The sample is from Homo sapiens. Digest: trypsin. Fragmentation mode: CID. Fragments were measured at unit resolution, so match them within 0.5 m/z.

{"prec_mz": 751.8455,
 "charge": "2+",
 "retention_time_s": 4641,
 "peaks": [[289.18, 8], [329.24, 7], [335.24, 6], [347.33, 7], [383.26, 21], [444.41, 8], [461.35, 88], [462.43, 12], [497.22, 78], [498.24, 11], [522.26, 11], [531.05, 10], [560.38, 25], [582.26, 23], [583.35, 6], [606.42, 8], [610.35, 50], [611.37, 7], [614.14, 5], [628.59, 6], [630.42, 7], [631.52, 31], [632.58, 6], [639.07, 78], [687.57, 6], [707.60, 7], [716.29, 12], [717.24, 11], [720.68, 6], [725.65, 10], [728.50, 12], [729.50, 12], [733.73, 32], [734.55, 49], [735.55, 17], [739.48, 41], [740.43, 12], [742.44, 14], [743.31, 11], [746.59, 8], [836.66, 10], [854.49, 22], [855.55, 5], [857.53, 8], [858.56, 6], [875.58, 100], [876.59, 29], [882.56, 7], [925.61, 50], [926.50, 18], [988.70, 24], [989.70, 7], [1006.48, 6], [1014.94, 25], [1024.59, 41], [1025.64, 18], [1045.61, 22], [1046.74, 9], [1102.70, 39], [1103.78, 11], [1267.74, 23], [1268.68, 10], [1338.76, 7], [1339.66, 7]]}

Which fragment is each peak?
[(347.33, "y3 +EAK"), (461.35, "y4 +N"), (560.38, "y5 +V"), (631.52, "y6 +A"), (746.59, "y7 +D"), (875.58, "y8 +E"), (988.70, "y9 +L"), (1045.61, "y10 +G"), (1102.70, "y11 +G"), (639.07, "y12^2 +C[Propionamide]"), (687.57, "y13^2 +P"), (628.59, "b6"), (329.24, "y3-18"), (444.41, "y4-17"), (728.50, "y7-18"), (857.53, "y8-18"), (383.26, "b3-18"), (610.35, "b6-18"), (739.48, "b7-18"), (854.49, "b8-18"), (925.61, "b9-18"), (1024.59, "b10-18"), (1267.74, "b12-18"), (1338.76, "b13-18"), (462.43, "y4 isotope"), (632.58, "y6 isotope"), (740.43, "b7-18 isotope"), (855.55, "b8-18 isotope"), (876.59, "y8 isotope"), (926.50, "b9-18 isotope"), (989.70, "y9 isotope"), (1025.64, "b10-18 isotope"), (1046.74, "y10 isotope"), (1103.78, "y11 isotope")]

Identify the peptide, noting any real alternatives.
1. EPC[Propionamide]GGLEDAVNEAK, probability 90%

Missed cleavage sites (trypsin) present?
No missed cleavages.